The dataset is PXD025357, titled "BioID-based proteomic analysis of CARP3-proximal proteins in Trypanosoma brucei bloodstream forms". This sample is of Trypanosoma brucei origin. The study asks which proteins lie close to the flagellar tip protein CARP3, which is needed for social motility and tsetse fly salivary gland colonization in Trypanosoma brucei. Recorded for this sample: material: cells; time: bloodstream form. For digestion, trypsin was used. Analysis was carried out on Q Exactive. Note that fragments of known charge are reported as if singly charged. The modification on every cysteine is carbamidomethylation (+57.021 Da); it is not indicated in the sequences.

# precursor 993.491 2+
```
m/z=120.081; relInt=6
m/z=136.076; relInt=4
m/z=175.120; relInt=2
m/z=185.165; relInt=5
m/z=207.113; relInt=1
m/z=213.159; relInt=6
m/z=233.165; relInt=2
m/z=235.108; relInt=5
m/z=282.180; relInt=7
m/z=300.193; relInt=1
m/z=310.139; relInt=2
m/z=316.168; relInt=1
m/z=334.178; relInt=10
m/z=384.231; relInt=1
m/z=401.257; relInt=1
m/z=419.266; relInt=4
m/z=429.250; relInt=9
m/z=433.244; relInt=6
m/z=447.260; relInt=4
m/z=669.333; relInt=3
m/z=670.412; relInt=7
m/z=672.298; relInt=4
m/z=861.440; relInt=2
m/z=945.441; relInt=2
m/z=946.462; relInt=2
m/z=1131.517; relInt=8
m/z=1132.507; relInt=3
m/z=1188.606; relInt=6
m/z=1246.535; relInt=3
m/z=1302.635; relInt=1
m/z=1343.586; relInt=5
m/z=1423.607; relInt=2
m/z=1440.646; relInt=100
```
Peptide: VISFVPPDGEFELMSYR
Estimated probability: 0.99
Lower-ranked matches: none found
Formula: C92H136N20O27S
Calculated mass: 1984.9605 Da
Bonds covered: 11 of 16
From protein: Mu-adaptin 1, putative (Tb07.13M20.120, Q57YC8)
Location: 259-275
Species: Trypanosoma brucei
Neutral mass: 1984.967 Da
Stretches of unproven order: V1-I2, G9-E10, L13-Y16
Peak identities:
```
m/z=120.081; relInt=6; ann=F immonium
m/z=136.076; relInt=4; ann=Y immonium
m/z=175.120; relInt=2; ann=y1
m/z=185.165; relInt=5; ann=a2
m/z=207.113; relInt=1; ann=int. SF-CO
m/z=213.159; relInt=6; ann=b2
m/z=233.165; relInt=2; ann=?
m/z=235.108; relInt=5; ann=int. SF
m/z=282.180; relInt=7; ann=b3-H2O
m/z=300.193; relInt=1; ann=b3
m/z=310.139; relInt=2; ann=int. PPD
m/z=316.168; relInt=1; ann=?
m/z=334.178; relInt=10; ann=int. SFV
m/z=384.231; relInt=1; ann=?
m/z=401.257; relInt=1; ann=?
m/z=419.266; relInt=4; ann=a4
m/z=429.250; relInt=9; ann=b4-H2O
m/z=433.244; relInt=6; ann=?
m/z=447.260; relInt=4; ann=b4
m/z=669.333; relInt=3; ann=y5
m/z=670.412; relInt=7; ann=?
m/z=672.298; relInt=4; ann=y11++
m/z=861.440; relInt=2; ann=?
m/z=945.441; relInt=2; ann=y7
m/z=946.462; relInt=2; ann=?
m/z=1131.517; relInt=8; ann=y9
m/z=1132.507; relInt=3; ann=?
m/z=1188.606; relInt=6; ann=b11
m/z=1246.535; relInt=3; ann=y10
m/z=1302.635; relInt=1; ann=?
m/z=1343.586; relInt=5; ann=y11
m/z=1423.607; relInt=2; ann=y12-NH3
m/z=1440.646; relInt=100; ann=y12
```